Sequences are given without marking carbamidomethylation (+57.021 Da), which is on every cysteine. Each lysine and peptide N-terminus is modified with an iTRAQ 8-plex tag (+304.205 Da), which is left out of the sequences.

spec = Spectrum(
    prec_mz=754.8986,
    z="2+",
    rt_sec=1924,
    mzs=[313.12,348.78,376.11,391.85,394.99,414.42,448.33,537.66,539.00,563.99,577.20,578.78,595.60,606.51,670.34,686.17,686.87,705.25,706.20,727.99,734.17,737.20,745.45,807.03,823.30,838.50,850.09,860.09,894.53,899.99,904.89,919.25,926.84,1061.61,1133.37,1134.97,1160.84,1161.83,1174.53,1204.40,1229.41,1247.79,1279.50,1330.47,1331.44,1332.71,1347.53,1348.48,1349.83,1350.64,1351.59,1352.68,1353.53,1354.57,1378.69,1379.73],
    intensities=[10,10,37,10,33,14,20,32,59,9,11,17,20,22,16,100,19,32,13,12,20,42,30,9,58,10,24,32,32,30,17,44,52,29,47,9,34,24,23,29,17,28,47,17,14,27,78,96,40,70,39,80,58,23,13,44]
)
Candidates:
* AYFPMFVSSR: 0.99
Mods: only the fixed ones; Formula: C64[13C]7H105N16[15N]O17S; Error: +1.7 ppm; Bonds covered: 4 of 9; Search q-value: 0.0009; Species: Saccharomyces cerevisiae; Neutral mass: 1507.783 Da; Residues the ladder does not order: P4-F6, V7-R10
Peak labels: 376.11 b(1), 448.33 y(4), 539.00 b(2), 577.20 y(5)-H2O, 686.17 b(3), 745.45 p-H2O^2, 823.30 y(7), 1061.61 b(6), 1133.37 y(9), 1229.41 b(8)-H2O

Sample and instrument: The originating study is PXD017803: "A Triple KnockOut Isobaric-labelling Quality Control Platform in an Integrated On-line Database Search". The sample was prepared from Saccharomyces cerevisiae. Proteins were digested with trypsin. Peptide fragmentation: CID. Fragment m/z values are accurate only to about 0.5.